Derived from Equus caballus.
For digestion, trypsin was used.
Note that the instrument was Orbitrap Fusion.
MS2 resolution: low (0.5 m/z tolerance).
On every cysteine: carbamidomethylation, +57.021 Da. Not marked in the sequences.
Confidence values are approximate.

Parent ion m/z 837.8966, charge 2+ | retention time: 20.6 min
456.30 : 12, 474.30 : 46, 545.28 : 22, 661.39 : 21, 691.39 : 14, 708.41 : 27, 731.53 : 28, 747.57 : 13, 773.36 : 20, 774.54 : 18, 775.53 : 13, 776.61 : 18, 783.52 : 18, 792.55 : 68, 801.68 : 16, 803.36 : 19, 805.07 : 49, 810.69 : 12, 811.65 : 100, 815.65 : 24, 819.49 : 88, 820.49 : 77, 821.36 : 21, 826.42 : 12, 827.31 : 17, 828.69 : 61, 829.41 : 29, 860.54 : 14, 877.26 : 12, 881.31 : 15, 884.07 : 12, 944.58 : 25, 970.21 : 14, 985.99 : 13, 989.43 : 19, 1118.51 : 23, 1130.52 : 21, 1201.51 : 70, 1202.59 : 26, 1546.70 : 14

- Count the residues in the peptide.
  The peptide has 14 residues.

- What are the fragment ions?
    474.30 y4
  545.28 y5
  731.53 y6
  860.54 y7
  989.43 y8
  1118.51 y9
  1546.70 y13
  944.58 b8
  1130.52 b9
  1201.51 b10
  456.30 y4-H2O
  828.69 precursor-H2O²⁺
  1202.59 b10 isotope

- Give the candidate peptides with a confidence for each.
    KGEELEEEWAPTEK (confident)